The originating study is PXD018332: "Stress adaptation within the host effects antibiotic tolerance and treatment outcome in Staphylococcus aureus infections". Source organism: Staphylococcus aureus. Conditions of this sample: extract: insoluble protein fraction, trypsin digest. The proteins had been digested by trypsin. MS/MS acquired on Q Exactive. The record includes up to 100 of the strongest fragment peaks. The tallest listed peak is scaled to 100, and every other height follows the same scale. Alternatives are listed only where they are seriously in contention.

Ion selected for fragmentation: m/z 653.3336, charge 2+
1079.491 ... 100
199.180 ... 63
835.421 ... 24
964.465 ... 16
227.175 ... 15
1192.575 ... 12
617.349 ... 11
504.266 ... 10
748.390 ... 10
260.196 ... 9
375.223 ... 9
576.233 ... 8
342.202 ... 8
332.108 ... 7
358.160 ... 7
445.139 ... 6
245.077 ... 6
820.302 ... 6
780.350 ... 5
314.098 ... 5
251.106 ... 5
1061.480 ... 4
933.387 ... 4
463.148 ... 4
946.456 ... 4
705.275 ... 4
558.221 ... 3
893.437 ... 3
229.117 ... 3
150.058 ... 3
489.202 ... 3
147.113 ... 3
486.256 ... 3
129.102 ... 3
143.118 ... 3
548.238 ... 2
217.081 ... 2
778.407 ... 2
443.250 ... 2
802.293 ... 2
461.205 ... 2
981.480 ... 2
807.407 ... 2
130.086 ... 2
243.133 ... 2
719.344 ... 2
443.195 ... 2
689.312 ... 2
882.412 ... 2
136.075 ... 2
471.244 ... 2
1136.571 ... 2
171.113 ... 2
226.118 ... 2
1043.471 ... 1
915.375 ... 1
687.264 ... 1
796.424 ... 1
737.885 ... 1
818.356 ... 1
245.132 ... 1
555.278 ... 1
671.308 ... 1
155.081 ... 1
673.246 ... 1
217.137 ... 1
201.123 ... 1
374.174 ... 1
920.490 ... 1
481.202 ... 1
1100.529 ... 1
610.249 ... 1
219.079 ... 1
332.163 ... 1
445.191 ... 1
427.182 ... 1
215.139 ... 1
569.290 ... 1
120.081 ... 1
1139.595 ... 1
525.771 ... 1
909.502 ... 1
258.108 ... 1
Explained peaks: y1 +K (147.113), y2 +L (260.196), y3 +D (375.223), y4 +E (504.266), y5 +L (617.349), y6 +M (748.390), y7 +S (835.421), y8 +E (964.465), y9 +D (1079.491), y10 +I (1192.575), b2 +LI (227.175), b3 +D (342.202), b4 +E (471.244), b6 +SM (689.312), y1-H2O (129.102), y1-NH3 (130.086), y4-H2O (486.256), y8-H2O (946.456), y9-H2O (1061.480), b6-H2O (671.308), a2 (199.180), a4 (443.250), internal ID-CO (201.123), internal LE-CO (215.139), internal ES (217.081), internal ML-CO (217.137), internal SM (219.079), internal ID (229.117), internal LE (243.133), internal DE (245.077), internal ML (245.132), internal DES-H2O (314.098), internal DES (332.108), internal SML (332.163), internal IDE (358.160), internal MLE (374.174), internal IDES (445.191), internal ESML (461.205), internal DESM (463.148), internal MLED (489.202)
Best candidate: LIDESMLEDLK (confidence 0.99)
Error: -0.6 ppm; Matched intensity: 79%; Cleavages seen: 10 of 10; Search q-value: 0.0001; Source protein: UPF0354 protein SAV1743 (SAV1743, Q99TC1); Observed mass: 1304.653 Da; Order taken from the database: none